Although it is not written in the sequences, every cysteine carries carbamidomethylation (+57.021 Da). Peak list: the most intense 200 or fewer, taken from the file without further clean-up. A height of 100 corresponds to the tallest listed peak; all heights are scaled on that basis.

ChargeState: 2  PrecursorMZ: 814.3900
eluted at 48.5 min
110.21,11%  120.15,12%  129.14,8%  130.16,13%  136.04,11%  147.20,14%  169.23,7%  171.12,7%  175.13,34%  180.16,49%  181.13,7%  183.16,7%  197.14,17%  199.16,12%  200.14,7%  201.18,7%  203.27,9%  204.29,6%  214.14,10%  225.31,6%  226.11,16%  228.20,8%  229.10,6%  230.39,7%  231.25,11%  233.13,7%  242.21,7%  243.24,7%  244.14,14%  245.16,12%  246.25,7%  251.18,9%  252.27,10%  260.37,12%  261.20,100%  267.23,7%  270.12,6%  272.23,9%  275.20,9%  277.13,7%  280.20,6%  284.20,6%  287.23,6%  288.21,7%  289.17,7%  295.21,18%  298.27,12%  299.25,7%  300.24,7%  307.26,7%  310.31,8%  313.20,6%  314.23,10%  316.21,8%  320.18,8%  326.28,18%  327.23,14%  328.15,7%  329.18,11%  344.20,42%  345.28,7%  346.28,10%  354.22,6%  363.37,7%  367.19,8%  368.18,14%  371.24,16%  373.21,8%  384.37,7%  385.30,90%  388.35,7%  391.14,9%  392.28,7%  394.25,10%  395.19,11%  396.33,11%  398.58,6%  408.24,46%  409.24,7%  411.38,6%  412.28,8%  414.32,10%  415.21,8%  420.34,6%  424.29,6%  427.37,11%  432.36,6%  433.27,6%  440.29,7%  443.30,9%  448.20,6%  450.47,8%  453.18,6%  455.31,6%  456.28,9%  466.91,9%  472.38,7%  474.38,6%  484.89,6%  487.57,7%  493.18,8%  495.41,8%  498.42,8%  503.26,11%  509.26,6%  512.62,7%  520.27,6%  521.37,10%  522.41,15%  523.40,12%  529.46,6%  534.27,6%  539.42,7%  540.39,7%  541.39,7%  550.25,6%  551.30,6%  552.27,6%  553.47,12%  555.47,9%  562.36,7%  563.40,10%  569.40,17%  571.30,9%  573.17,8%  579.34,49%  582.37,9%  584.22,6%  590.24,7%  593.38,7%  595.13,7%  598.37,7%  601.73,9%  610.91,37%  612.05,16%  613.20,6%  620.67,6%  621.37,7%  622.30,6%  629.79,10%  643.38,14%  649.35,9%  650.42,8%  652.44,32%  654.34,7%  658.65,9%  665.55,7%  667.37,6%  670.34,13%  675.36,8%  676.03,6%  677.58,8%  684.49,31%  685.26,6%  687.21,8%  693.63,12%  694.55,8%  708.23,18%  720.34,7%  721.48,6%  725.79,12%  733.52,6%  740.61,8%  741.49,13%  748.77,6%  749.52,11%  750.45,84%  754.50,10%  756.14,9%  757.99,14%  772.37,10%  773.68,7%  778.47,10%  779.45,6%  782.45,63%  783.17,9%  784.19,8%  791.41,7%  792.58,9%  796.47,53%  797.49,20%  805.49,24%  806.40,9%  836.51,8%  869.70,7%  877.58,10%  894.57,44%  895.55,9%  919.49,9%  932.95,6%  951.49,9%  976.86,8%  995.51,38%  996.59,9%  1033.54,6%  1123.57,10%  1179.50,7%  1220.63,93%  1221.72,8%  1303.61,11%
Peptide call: IM[Oxidation]M[Oxidation]PQTWEGHPLR
Conf.: 99%
Also possible: n/a
Monoisotopic mass: 1626.7647 Da | Error: +0.5 ppm | Bonds covered: 11 of 12 | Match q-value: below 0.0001 | Measured neutral mass: 1626.765 Da
Explained peaks:
imm(H)	110.21
y_1	175.13
a_2	233.13
b_2	261.20
y_2	288.21
y_3	385.30
b_3	408.24
b_3 13C	409.24
y_4	522.41
y_5	579.34
y_10^2+	610.91
y_11^2+	684.49
y_12^2+	757.99
precursor-H2O^2+	805.49
y_7	894.57
y_7 13C	895.55
y_8	995.51
y_8 13C	996.59
y_9	1123.57
y_10	1220.63
y_10 13C	1221.72

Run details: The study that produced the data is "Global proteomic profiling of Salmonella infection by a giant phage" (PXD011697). Recorded for this sample: organism: Salmonella enterica serovar Typhimurium; material: cells; medium: M9CA medium with glucose. Cleavage enzyme: trypsin. The experiment used Orbitrap Fusion Lumos as its mass spectrometer. Low-resolution MS/MS; allow 0.5 m/z on fragment masses.